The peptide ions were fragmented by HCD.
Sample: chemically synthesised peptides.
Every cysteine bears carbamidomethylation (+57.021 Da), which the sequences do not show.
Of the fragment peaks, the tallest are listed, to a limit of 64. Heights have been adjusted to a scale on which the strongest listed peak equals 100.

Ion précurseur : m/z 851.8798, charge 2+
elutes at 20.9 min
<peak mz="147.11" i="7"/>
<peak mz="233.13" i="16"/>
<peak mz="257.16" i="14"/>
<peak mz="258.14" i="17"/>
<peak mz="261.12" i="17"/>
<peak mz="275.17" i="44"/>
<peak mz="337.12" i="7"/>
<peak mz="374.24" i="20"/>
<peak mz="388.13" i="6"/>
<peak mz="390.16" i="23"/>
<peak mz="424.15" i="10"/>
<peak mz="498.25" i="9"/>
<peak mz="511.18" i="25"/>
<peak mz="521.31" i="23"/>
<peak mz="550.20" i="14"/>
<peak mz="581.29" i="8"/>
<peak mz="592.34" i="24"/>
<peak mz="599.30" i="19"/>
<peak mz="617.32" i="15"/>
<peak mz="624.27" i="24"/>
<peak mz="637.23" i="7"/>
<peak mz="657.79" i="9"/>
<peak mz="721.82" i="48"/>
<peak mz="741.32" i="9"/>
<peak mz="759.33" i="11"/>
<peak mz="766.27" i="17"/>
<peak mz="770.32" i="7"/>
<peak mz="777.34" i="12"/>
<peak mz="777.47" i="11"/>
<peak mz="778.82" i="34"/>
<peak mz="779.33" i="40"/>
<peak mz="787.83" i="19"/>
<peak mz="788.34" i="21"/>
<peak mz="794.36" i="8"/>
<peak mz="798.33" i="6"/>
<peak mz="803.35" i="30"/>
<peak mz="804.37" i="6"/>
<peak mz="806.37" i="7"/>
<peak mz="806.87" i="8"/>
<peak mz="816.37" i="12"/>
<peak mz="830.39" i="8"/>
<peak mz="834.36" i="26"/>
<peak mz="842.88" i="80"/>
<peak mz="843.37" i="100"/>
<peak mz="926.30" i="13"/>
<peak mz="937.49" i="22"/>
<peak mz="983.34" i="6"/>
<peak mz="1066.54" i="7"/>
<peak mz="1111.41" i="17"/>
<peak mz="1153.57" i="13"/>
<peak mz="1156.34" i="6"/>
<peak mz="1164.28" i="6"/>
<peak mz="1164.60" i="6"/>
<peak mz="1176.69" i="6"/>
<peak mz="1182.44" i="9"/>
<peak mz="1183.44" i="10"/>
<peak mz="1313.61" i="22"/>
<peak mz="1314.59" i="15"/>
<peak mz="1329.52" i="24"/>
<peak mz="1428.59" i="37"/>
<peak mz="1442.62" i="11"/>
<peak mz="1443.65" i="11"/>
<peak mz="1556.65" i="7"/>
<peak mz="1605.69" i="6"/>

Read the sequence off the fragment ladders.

The precursor appears at m/z 851.8798 with charge 2+; its neutral mass is 1701.745 Da.

Here is the y series, read from the C-terminus and starting from water plus a proton (19.018):
y1 147.11: +128.09 = K
y2 275.17: +128.06 = Q
y3 374.24: +99.07 = V
y4 521.31: +147.07 = F
y5 592.34: +71.03 = A
y7 777.47: +185.13 = a gap that fits G + K (order open)
y8 937.49: +160.02 = C(+57.02)
y9 1066.54: +129.05 = E
y10 1153.57: +87.03 = S
y11 1313.61: +160.04 = C(+57.02)
Remaining mass between the last y ion and MH+: 389.14 = an unread stretch

b series, N-terminal end first, starting from the mass of a proton (1.007):
b2 261.12: +260.11 = a gap that fits L/I + M(+15.99), or P + Y (order open)
b3 390.16: +129.04 = E
b4 550.20: +160.04 = C(+57.02)
b5 637.23: +87.03 = S
b6 766.27: +129.04 = E
b7 926.30: +160.03 = C(+57.02)
b8 983.34: +57.04 = G
b ion 1329.52: +346.18 = an unread stretch
b ion 1428.59: +99.07 = V
b ion 1556.65: +128.06 = Q
The gap from the last b ion to the whole peptide (MH+, less water) is 128.09, which corresponds to K

Given the precursor mass, the b ion at 983.34 and the y ion at 592.34 break bonds that are 128.08 apart: K

Reading, N- to C-terminus: <gap 260.11>ECSECGKAFVQK (unresolved stretches are given as masses).

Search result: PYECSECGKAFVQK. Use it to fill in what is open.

260.11 = PY (calculated 260.116)
Peptide mass: 1701.749 Da (calculated).

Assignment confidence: secure
Marked peaks: {"y1": 147.11, "y2": 275.17, "y3": 374.24, "y4": 521.31, "y5": 592.34, "y7": 777.47, "y8": 937.49, "y9": 1066.54, "y10": 1153.57, "y11": 1313.61, "y12": 1442.62, "y12(2+)": 721.82, "y13": 1605.69, "y13(2+)": 803.35, "b2": 261.12, "b3": 390.16, "b4": 550.20, "b5": 637.23, "b6": 766.27, "b7": 926.30, "b8": 983.34, "b9": 1111.41, "b10": 1182.44, "b11": 1329.52, "b12": 1428.59, "b13": 1556.65, "b13(2+)": 778.82, "y2-H2O": 257.16, "y2-NH3": 258.14, "y13-H2O(2+)": 794.36, "b13-NH3(2+)": 770.32, "a2": 233.13, "p-H2O(2+)": 842.88, "p-NH3(2+)": 843.37, "b13(2+) iso1": 779.33, "b10 iso1": 1183.44}